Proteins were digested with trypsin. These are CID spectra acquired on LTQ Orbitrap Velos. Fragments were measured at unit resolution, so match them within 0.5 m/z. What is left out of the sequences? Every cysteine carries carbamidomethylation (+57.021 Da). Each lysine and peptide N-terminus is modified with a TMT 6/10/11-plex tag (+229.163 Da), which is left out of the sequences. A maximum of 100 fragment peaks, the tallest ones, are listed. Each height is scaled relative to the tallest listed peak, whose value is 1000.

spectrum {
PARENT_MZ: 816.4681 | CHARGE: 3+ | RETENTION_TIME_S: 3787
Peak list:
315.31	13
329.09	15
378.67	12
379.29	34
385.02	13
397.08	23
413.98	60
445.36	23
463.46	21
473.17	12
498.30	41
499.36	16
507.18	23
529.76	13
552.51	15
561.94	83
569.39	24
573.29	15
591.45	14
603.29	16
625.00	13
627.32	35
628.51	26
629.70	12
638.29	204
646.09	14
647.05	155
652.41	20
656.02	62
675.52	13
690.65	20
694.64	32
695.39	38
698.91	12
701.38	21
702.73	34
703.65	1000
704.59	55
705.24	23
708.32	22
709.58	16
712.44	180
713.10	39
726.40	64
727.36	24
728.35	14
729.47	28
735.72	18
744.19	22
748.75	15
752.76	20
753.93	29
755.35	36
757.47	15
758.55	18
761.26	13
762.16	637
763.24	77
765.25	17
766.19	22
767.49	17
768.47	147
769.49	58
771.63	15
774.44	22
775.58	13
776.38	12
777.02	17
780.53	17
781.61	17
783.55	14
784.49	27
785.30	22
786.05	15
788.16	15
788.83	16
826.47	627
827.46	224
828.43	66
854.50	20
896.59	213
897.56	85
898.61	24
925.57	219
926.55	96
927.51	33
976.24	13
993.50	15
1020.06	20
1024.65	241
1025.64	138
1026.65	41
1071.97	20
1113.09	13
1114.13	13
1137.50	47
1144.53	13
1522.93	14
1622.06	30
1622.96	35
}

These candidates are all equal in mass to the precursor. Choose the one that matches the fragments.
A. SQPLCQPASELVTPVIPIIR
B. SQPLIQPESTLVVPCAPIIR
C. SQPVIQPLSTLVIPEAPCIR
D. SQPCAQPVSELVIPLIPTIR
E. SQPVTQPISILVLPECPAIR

Candidate B. Matched b and y ions: 6 for A, 17 for B, 2 for C, 5 for D and 1 for E.

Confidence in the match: confident
Fragment annotation: 498.30 = y4, 729.47 = y6, 826.47 = y7, 925.57 = y8, 463.46 = y8^2, 1024.65 = y9, 445.36 = b2, 768.47 = b5, 896.59 = b6, 561.94 = b8^2, 656.02 = b10^2, 712.44 = b11^2, 762.16 = b12^2, 1622.06 = b13, 638.29 = b4-17, 647.05 = b10-18^2, 703.65 = b11-18^2, 499.36 = y4 M+1, 769.49 = b5 M+1, 827.46 = y7 M+1, 897.56 = b6 M+1, 926.55 = y8 M+1, 1025.64 = y9 M+1, 1622.96 = b13 M+1